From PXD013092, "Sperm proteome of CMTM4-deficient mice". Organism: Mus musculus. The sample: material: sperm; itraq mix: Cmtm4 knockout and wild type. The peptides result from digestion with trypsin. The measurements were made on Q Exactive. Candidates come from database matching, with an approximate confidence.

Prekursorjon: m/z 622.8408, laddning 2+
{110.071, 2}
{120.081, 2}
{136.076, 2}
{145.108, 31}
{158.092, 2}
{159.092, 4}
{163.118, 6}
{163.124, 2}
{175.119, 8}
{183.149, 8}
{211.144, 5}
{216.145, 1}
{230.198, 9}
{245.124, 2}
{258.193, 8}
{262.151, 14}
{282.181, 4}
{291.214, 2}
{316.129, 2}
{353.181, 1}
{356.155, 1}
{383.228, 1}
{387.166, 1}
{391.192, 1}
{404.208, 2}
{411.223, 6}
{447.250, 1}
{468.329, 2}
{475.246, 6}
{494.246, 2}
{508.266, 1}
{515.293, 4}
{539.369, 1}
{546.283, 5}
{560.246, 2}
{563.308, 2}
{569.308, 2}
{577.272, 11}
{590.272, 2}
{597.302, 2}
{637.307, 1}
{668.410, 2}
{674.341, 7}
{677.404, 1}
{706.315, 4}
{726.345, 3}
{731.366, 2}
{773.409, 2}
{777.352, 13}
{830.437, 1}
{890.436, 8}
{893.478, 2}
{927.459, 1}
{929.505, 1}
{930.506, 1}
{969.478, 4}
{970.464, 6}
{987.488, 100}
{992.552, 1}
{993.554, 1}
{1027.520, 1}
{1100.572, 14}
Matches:
1. (+144.10)-IPLAEWESR | high
Mods: an iTRAQ 4-plex tag on the N-terminus | Calculated monoisotopic mass: 1243.6683 Da | Precursor error: -1.0 ppm | Share of listed intensity explained: 76% | Cleavages seen: 8 of 8 | Protein match: Cytochrome b-c1 complex subunit 1, mitochondrial (Uqcrc1, Q9CZ13) | Species: Mus musculus | Neutral mass: 1243.667 Da
Peak identities: 145.11 whole tag, 158.09 y1-NH3, 159.09 W immonium, 175.12 y1, 183.15 internal PL-CO, 211.14 internal PL, 230.20 a1, 245.12 y2-NH3, 258.19 b1, 262.15 y2, 282.18 internal PLA, 316.13 internal EW, 387.17 internal AEW, 391.19 y3, 411.22 internal PLAE, 468.33 b3, 494.25 y8 2+, 539.37 b4, 560.25 y4-NH3, 577.27 y4, 597.30 internal PLAEW, 668.41 b5, 706.32 y5, 726.35 internal PLAEWE, 777.35 y6, 890.44 y7, 969.48 y8-H2O, 970.46 y8-NH3, 987.49 y8